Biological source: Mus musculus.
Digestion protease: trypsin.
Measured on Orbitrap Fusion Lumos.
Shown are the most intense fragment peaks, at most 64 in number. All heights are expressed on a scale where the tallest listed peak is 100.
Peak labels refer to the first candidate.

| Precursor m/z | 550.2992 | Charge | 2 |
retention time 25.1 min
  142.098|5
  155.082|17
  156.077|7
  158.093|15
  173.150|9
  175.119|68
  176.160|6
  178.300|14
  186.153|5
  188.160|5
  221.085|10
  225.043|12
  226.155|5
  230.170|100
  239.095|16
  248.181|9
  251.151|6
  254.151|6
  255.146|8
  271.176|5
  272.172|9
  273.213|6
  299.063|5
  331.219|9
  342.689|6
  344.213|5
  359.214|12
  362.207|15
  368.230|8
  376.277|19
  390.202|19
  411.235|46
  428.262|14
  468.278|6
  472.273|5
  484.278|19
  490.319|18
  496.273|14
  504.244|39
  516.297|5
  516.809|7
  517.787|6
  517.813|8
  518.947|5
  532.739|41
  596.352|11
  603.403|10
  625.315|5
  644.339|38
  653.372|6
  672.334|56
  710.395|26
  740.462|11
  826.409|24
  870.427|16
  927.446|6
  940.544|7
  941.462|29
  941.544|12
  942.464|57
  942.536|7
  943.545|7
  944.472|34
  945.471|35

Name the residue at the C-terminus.
Arginine, i.e. R.

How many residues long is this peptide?
9 residues long.

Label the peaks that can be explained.
175.119: y1+ +R; 428.262: y4+ +PGV; 596.352: y6+ +PA; 653.372: y7+ +G; 710.395: y8+ +G; 390.202: b1+ +[TMT6plex]-C[Carbamidomethyl]; 504.244: b3+ +GG; 672.334: b5+ +PA; 826.409: b7+ +PG; 158.093: y1-NH3+; 411.235: y4-NH3+; 362.207: a1+; 644.339: a5+; 254.151: internal-PGV; 230.170: cleaved tag

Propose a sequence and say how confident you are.
[TMT6plex]-C[Carbamidomethyl]GGPAPGVR - firm, 99%

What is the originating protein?
Neurocan core protein (Ncan, P55066), residues 324 to 332.

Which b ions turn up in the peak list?
b1, b3, b5 and b7.

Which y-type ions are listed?
y1, y4, y6, y7 and y8.

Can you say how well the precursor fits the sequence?
The expected m/z is 550.2976, making the error +2.9 ppm.